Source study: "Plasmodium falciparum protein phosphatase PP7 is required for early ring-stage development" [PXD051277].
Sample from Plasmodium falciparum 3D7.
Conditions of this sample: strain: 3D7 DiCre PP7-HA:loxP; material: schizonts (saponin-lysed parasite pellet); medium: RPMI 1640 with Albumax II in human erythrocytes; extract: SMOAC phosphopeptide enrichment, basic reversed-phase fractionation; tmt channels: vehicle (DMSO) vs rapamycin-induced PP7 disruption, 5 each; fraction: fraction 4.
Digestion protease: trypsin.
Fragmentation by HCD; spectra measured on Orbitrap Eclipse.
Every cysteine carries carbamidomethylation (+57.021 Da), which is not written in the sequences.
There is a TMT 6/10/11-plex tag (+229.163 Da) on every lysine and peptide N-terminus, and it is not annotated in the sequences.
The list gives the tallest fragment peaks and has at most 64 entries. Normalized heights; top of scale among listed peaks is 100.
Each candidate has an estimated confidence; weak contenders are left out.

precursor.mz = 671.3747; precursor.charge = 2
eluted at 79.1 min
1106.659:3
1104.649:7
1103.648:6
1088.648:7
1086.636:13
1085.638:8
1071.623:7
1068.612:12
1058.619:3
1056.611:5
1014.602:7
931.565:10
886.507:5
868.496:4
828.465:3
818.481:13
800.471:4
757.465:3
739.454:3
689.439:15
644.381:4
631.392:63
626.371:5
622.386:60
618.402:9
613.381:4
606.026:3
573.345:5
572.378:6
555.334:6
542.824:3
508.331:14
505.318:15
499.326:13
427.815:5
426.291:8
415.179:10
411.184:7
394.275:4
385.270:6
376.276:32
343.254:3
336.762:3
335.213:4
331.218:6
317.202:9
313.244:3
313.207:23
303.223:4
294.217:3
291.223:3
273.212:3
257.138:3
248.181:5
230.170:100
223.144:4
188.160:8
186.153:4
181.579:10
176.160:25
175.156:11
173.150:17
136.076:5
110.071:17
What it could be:
* T[+79.9663]LEALEK (75%)
* T[+79.9663]IEALEK (25%)
Mass alone cannot separate the I and L versions.
Precursor neutral mass: 1340.735 Da
Matched peaks (first sequence): 230.170 (intact tag) | 376.276 (y1) | 411.184 (b1) | 426.291 (b2-H3PO4) | 505.318 (y2) | 555.334 (b3-H3PO4) | 618.402 (y3) | 622.386 (precursor-H3PO4(2+)) | 626.371 (b4-H3PO4) | 689.439 (y4) | 739.454 (b5-H3PO4) | 800.471 (y5-H2O) | 818.481 (y5) | 868.496 (b6-H3PO4) | 931.565 (y6)